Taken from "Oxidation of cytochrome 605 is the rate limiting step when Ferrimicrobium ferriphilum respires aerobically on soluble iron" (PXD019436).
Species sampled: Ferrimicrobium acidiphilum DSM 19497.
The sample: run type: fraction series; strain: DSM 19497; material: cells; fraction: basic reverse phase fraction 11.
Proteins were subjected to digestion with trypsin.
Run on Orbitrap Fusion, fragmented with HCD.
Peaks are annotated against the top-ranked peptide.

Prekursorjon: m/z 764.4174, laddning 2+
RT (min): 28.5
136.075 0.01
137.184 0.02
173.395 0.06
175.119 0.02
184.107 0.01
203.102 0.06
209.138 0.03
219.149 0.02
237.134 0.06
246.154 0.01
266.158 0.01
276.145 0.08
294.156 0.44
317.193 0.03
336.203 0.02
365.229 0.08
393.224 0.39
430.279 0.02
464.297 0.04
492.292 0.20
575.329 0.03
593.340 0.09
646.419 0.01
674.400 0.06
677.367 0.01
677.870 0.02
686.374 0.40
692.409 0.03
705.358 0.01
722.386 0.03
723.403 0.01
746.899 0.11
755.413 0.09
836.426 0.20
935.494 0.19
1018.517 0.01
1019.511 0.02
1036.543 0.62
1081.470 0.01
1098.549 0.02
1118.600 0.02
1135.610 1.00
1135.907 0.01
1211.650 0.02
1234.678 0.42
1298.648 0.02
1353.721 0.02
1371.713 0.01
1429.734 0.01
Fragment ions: y1 (175.12) | y2 (246.15) | y3 (317.19) | y4 (430.28) | y6 (722.39) | y7 (836.43) | y9 (1036.54) | y10 (1135.61) | y11 (1234.68) | y12²⁺ (686.37) | b3 (294.16) | b4 (393.22) | b5 (492.29) | b6 (593.34) | b7 (692.41) | b9 (935.49) | b10 (1098.55) | b11 (1211.65) | b13 (1353.72) | b13²⁺ (677.37) | y6-NH3 (705.36) | y9-NH3 (1019.51) | b3-H2O (276.15) | b6-H2O (575.33) | b7-H2O (674.40) | a3 (266.16) | a4 (365.23) | a5 (464.30) | p-H2O²⁺ (755.41) | VH-CO internal (209.14) | VH internal (237.13) | VHV internal (336.20) | immonium Y (136.08) | b13²⁺+i (677.87)
Best hit: GVHVVTVNEYLAAR
Certainty: 0.99
Modified residues: none
Chemical formula: C68H110N20O20
Monoisotopic mass: 1526.8205 Da
Explained intensity: 92%
Bonds covered: 12 of 13
Protein: Protein translocase subunit SecA (secA, A0A0D8FVV7)
Residues: 123-136